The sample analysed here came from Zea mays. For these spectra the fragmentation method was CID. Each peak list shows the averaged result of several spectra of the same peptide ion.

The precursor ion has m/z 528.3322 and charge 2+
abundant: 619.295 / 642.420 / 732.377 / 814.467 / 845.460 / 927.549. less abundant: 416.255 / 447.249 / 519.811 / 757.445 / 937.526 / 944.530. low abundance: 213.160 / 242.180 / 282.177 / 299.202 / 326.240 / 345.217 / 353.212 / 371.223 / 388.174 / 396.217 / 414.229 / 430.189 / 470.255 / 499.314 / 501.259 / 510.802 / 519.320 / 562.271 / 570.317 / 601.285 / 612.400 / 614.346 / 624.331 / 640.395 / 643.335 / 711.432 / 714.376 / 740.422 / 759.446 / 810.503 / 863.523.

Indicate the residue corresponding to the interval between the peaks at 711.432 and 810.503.
For a gap of 99.071, the match is valine (V), with residue mass 99.068.

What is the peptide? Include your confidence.
#1 KLGDLLAVAR: 0.99

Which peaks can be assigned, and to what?
m/z 242.180: b2
m/z 282.177: b3-NH3
m/z 299.202: b3
m/z 345.217: y3
m/z 396.217: b4-H2O
m/z 414.229: b4
m/z 416.255: y4
m/z 519.320: precursor-H2O++
m/z 519.811: precursor-NH3++
m/z 612.400: a6
m/z 640.395: b6
m/z 642.420: y6
m/z 711.432: b7
m/z 740.422: y7-NH3
m/z 757.445: y7
m/z 810.503: b8
m/z 814.467: y8
m/z 863.523: b9-H2O
m/z 927.549: y9

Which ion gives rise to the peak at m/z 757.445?
mz=757.445; ion=y7; description=the last 7 residues (DLLAVAR), charge 1+

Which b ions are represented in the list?
b2, b3, b4, b6, b7 and b8.

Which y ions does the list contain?
y3, y4, y6, y7, y8 and y9.